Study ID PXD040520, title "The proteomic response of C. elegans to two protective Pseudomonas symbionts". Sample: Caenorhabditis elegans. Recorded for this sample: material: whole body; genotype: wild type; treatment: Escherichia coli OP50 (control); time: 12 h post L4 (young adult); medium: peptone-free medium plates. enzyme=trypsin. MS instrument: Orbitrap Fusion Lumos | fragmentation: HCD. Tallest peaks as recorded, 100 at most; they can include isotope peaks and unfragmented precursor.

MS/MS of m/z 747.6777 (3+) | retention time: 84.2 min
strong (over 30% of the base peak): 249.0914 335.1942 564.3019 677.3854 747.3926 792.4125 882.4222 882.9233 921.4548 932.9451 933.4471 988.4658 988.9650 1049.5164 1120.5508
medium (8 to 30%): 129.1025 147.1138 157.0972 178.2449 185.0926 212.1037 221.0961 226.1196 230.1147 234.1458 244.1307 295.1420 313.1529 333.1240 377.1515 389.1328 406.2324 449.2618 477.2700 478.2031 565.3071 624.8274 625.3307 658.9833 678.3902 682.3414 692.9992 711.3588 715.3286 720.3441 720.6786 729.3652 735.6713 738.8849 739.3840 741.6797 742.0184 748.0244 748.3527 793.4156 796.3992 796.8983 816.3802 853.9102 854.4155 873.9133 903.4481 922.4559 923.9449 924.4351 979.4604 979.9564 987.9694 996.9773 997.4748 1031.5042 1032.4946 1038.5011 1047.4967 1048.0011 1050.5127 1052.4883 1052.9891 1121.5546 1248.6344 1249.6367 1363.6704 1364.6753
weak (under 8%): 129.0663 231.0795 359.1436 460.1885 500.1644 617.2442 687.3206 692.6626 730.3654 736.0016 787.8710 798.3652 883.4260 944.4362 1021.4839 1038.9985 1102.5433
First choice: M(ox)TQTGDDLDKAQEDLSAATSK
Probability correct: 99%
Elemental formula: C89H149N25O40S | Theoretical neutral mass: 2240.0114 Da | Precursor mass error: -0.1 ppm | Bond coverage: 20 of 20 | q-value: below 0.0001 | Protein match: Tropomyosin isoforms a/b/d/f (lev-11, Q22866) | Residues the ladder does not order: none
Peak assignments: 147.1138 y1, 234.1458 y2, 335.1942 y3, 406.2324 y4, 477.2700 y5, 564.3019 y6, 677.3854 y7, 792.4125 y8, 921.4548 y9, 1049.5164 y10, 1120.5508 y11, 624.8274 y12^2+, 1363.6704 y13, 682.3414 y13^2+, 738.8849 y14^2+, 796.3992 y15^2+, 853.9102 y16^2+, 882.4222 y17^2+, 932.9451 y18^2+, 996.9773 y19^2+, 1047.4967 y20^2+, 249.0914 b2, 377.1515 b3, 478.2031 b4, 129.1025 y1-18, 903.4481 y9-18, 1031.5042 y10-18, 1032.4946 y10-17, 1102.5433 y11-18, 873.9133 y17-17^2+, 923.9449 y18-18^2+, 924.4351 y18-17^2+, 987.9694 y19-18^2+, 988.4658 y19-17^2+, 1038.5011 y20-18^2+, 185.0926 b2-64, 231.0795 b2-18, 313.1529 b3-64, 359.1436 b3-18, 460.1885 b4-18, 221.0961 a2, 741.6797 prec-18^3+, 212.1037 int TQ-18, 230.1147 int TQ, 244.1307 int DK, 389.1328 int TGDD, 565.3071 y6 isotope, 625.3307 y12^2+ isotope, 678.3902 y7 isotope, 739.3840 y14^2+ isotope, 742.0184 prec-18^3+ isotope, 793.4156 y8 isotope, 796.8983 y15^2+ isotope, 854.4155 y16^2+ isotope, 882.9233 y17^2+ isotope, 883.4260 y17^2+ 2nd isotope, 922.4559 y9 isotope, 933.4471 y18^2+ isotope, 988.9650 y19-17^2+ isotope, 997.4748 y19^2+ isotope, 1038.9985 y20-18^2+ isotope, 1048.0011 y20^2+ isotope, 1050.5127 y10 isotope, 1121.5546 y11 isotope, 1364.6753 y13 isotope